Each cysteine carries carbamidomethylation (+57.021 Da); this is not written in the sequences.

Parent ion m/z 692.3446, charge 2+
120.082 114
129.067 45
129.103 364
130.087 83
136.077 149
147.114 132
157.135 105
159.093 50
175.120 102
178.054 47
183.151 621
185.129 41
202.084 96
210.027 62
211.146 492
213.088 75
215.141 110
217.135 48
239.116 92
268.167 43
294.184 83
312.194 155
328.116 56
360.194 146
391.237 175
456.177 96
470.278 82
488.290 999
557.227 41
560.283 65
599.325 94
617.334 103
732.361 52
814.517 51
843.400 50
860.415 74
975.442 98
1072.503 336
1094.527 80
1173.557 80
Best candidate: PLTPDQDEPPFK
Est. probability: 0.99
Could also be: nothing close
PTMs: none
Monoisotopic mass: 1382.6718 Da
Taxon: Homo sapiens
Observed mass: 1382.675 Da
Marked peaks:
120.082 114 imm(F)
129.067 45 n/a
129.103 364 y1-H2O
130.087 83 y1-NH3
136.077 149 n/a
147.114 132 y1
157.135 105 n/a
159.093 50 n/a
175.120 102 n/a
178.054 47 n/a
183.151 621 a2
185.129 41 n/a
202.084 96 n/a
210.027 62 n/a
211.146 492 b2
213.088 75 internal PD
215.141 110 internal LT
217.135 48 n/a
239.116 92 n/a
268.167 43 n/a
294.184 83 y2
312.194 155 b3
328.116 56 n/a
360.194 146 n/a
391.237 175 y3
456.177 96 internal PDQD
470.278 82 y4-H2O
488.290 999 y4
557.227 41 n/a
560.283 65 n/a
599.325 94 y5-H2O
617.334 103 y5
732.361 52 y6
814.517 51 n/a
843.400 50 y7-NH3
860.415 74 y7
975.442 98 y8
1072.503 336 y9
1094.527 80 n/a
1173.557 80 y10

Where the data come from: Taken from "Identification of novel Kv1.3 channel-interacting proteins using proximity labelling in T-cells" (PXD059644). Origin (species): Homo sapiens. Proximity-labelling proteomics to find proteins interacting with the Kv1.3 potassium channel in Jurkat T cells. TurboID was fused to the N or C terminus of Kv1.3, or to a C-terminal fusion lacking the PDZ-binding motif, and stably expressed. Biotinylated proteins (streptavidin pull-down) and whole-cell proteomes were compared with untransduced control cells (n=3 per group). Experimental condition: strain: Jurkat clone E6-1; material: cells; medium: RPMI-1640 with 10% FBS. The digest was prepared with trypsin. Data were collected on Q Exactive. Charge deconvolution was applied to those fragments whose charge was readable.